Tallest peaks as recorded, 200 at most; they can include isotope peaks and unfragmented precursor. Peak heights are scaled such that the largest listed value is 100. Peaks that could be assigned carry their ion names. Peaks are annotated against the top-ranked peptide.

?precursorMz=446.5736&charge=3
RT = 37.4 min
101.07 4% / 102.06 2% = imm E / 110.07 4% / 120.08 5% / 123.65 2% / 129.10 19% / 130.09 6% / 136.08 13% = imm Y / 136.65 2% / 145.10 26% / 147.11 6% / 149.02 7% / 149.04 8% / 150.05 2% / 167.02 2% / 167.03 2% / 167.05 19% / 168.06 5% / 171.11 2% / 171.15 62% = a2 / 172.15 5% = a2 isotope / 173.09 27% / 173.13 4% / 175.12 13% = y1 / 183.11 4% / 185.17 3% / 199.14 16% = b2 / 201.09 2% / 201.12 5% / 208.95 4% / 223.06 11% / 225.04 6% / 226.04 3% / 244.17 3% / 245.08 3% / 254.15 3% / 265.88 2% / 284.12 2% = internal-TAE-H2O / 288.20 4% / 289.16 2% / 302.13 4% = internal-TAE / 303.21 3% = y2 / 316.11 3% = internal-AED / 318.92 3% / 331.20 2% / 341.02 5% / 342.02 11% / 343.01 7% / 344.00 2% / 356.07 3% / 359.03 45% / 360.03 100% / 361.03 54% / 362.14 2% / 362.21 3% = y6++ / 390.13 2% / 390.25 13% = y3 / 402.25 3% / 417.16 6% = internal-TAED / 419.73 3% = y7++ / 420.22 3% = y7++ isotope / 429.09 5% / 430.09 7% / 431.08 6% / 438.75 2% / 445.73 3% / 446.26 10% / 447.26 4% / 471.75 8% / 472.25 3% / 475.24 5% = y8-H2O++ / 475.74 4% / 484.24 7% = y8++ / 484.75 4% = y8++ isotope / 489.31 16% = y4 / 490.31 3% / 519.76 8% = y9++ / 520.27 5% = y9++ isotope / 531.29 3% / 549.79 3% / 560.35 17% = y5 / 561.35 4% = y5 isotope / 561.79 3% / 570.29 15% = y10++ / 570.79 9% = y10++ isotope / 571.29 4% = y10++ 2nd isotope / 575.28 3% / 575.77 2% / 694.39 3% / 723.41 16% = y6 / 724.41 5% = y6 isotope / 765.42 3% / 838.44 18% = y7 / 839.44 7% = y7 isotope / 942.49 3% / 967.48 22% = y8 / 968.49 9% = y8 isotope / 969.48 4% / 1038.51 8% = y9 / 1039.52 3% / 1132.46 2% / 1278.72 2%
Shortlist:
  VVTAEDYAVSKR (confidence 0.99)
Calculated monoisotopic mass: 1336.6987 Da
Precursor mass error: +0.2 ppm
Neutral mass: 1336.699 Da
Order taken from the database: none

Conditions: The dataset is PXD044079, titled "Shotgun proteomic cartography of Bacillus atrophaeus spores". Derived from Bacillus atrophaeus ATCC 9372. The sample: strain: ATCC 9372; material: spores; extract: SDS-PAGE single band, trypsin digest. Enzyme: trypsin. The instrument used was Q Exactive HF.